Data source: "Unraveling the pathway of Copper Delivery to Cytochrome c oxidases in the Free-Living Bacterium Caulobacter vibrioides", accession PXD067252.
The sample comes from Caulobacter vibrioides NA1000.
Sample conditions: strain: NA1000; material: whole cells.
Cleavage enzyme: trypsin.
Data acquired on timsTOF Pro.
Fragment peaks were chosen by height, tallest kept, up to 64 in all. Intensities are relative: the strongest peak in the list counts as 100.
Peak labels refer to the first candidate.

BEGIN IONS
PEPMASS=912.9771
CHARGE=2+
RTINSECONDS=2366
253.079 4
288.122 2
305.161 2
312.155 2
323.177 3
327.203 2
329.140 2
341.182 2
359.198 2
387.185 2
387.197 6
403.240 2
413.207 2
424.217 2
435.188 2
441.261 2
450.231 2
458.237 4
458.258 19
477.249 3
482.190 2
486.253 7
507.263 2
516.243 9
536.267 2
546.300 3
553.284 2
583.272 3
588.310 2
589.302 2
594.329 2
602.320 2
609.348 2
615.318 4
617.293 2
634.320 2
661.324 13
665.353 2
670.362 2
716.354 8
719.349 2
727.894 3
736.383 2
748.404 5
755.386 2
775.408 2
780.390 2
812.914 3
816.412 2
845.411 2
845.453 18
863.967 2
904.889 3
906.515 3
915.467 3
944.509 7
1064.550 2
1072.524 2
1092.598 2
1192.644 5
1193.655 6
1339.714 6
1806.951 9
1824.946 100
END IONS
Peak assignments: int TEG (288.122) | b3-H2O (312.155) | b4 (387.185) | a5 (458.258) | b5 (486.253) | y4 (546.300) | y10-NH3(2+) (588.310) | b6-H2O (615.318) | y5 (661.324) | y11(2+) (670.362) | b7-H2O (716.354) | y13(2+) (748.404) | y14(2+) (812.914) | y7 (845.453) | y8 (944.509) | y10 (1192.644) | y10+i (1193.655) | y11 (1339.714) | prec (1824.946)
First choice: VTEGVFTFVAIDENRK (99%)
PTMs: none | Mass error: -1.2 ppm | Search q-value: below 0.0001 | Protein: Acyl-CoA hydrolase (CCNA_00190, A0A0H3C666) | Location: 124-139 | Taxon: Caulobacter vibrioides